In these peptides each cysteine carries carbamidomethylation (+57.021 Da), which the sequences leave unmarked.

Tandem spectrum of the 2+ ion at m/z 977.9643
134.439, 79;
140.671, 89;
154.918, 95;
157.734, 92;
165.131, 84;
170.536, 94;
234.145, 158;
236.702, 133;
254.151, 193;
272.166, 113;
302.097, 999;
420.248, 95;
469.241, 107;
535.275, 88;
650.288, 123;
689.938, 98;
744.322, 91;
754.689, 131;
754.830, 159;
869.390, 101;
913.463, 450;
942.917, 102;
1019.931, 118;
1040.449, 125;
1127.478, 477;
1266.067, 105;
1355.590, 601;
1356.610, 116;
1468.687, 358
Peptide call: ATVSQIDLSNFEDDSVSK (90%)
PTMs: none; Matched intensity: 42%; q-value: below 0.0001
Ions assigned: 234.145 -> y2 | 254.151 -> b3-H2O | 420.248 -> y4 | 469.241 -> b5-H2O | 535.275 -> y5 | 650.288 -> y6 | 1040.449 -> y9 | 1127.478 -> y10 | 1355.590 -> y12 | 1468.687 -> y13

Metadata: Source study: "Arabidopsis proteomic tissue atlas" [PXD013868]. Material from Arabidopsis thaliana was analysed. Conditions of this sample: strain: Columbia-0; genotype: wild type. enzyme=trypsin. Recorded with HCD fragmentation (instrument: Q Exactive HF).